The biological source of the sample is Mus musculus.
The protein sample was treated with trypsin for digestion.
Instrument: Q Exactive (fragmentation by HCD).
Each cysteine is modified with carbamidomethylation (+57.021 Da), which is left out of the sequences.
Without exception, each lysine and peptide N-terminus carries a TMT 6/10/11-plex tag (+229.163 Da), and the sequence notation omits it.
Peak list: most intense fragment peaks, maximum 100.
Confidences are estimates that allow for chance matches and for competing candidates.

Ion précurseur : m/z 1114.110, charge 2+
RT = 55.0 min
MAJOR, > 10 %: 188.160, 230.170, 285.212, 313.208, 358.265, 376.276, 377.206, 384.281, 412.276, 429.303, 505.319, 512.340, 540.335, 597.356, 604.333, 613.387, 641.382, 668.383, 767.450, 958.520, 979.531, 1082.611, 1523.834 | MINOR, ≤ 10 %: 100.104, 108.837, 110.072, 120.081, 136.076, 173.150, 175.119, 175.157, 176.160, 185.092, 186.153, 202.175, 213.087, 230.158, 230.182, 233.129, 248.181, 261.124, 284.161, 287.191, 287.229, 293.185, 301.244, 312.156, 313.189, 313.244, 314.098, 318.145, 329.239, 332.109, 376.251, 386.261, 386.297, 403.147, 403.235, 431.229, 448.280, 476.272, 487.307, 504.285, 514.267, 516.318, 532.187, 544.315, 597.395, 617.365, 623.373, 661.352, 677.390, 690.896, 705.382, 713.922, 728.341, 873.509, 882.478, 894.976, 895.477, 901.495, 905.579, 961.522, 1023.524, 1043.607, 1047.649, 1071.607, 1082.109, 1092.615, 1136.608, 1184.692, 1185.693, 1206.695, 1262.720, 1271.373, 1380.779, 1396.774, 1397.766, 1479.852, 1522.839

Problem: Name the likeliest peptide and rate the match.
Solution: M(ox)VQTPYGIIPDVYEK
Match confidence: 0.99
Runners-up: none close

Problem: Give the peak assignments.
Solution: 136.076 = immonium Y; 230.170 = whole tag; 312.156 = int(PDV); 318.145 = int(PYG); 358.265 = y_1-H2O; 376.276 = y_1; 377.206 = b_1; 412.276 = b_2-CH4SO; 431.229 = int(PYGI); 448.280 = a_2; 476.272 = b_2; 487.307 = y_2-H2O; 505.319 = y_2; 540.335 = b_3-CH4SO; 544.315 = int(PYGII); 604.333 = b_3; 641.382 = b_4-CH4SO; 668.383 = y_3; 677.390 = a_4; 705.382 = b_4; 767.450 = y_4; 882.478 = y_5; 901.495 = b_6-CH4SO; 958.520 = b_7-CH4SO; 961.522 = y_6-H2O; 979.531 = y_6; 1071.607 = b_8-CH4SO; 1082.109 = parent-CH4SO++; 1082.611 = parent-CH4SO++ iso1; 1092.615 = y_7; 1184.692 = b_9-CH4SO; 1185.693 = b_9-CH4SO iso1; 1262.720 = y_9; 1396.774 = b_11-CH4SO; 1397.766 = b_11-CH4SO iso1; 1522.839 = y_11; 1523.834 = y_11 iso1